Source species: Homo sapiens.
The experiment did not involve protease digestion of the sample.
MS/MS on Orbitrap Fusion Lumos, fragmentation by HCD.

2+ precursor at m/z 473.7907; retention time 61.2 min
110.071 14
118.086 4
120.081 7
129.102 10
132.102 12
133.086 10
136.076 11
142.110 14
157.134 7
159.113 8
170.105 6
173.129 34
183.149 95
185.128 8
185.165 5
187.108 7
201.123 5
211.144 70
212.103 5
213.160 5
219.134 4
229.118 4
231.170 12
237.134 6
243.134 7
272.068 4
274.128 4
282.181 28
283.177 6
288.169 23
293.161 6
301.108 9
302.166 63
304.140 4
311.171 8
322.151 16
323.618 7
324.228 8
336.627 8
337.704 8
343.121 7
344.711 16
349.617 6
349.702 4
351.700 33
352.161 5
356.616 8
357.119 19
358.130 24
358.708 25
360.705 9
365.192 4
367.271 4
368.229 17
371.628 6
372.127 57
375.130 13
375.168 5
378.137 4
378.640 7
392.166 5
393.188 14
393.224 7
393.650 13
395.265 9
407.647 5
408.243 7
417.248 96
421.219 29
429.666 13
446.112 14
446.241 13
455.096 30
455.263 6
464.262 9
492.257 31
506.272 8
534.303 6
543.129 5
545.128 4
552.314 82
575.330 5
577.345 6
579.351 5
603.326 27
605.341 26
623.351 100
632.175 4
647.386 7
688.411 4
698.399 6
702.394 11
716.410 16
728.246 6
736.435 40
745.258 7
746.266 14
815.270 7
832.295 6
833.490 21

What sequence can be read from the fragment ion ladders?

Neutral precursor mass: 945.567 Da, from m/z 473.7907 at charge 2+.

y ladder, read from the C-terminal end, beginning with water plus a proton (19.018):
y1 132.102: +113.084 = L/I
y2 231.170: +99.068 = V
y3 368.229: +137.059 = H
y4 455.263: +87.034 = S
y5 552.314: +97.051 = P
y6 623.351: +71.037 = A
y7 736.435: +113.084 = L/I
y8 833.490: +97.055 = P
Going from the last y ion to the whole peptide (MH+): 113.08 = L/I

Reading the b ions from the N-terminus, with a proton (1.007) as the start:
b2 211.144: +210.137 = a gap that fits L/I + P (order open)
b3 324.228: +113.084 = L/I
b4 395.265: +71.037 = A
b6 579.351: +184.086 = a gap that fits P + S (order open)
b7 716.410: +137.059 = H
Going from the last b ion to the whole peptide (MH+ minus water): 212.15 = a gap that fits L/I + V (order open)

matched_peptide = LPIAPSHVI; calculated_mass = 945.565 Da. The ladders do not distinguish L from I.

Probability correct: 99%
Peaks accounted for: 623.351 = y6 | 417.248 = y8^2 | 183.149 = a2 | 552.314 = y5 | 211.144 = b2 | 736.435 = y7 | 421.219 = internal PSHV | 282.181 = internal PIA | 603.326 = internal PIAPSH | 605.341 = y6-H2O | 358.708 = b7^2 | 833.490 = y8 | 368.229 = y3 | 322.151 = internal PSH | 716.410 = b7 | 110.071 = imm H | 393.188 = internal APSH | 231.170 = y2 | 132.102 = y1 | 395.265 = b4 | 324.228 = b3 | 185.128 = internal IA | 408.243 = b8^2 | 157.134 = internal IA-CO | 698.399 = b7-H2O | 534.303 = y5-H2O | 237.134 = internal HV | 455.263 = y4 | 213.160 = y2-H2O | 579.351 = b6 | 688.411 = a7 | 349.702 = b7-H2O^2 | 367.271 = a4 | 304.140 = internal PSH-H2O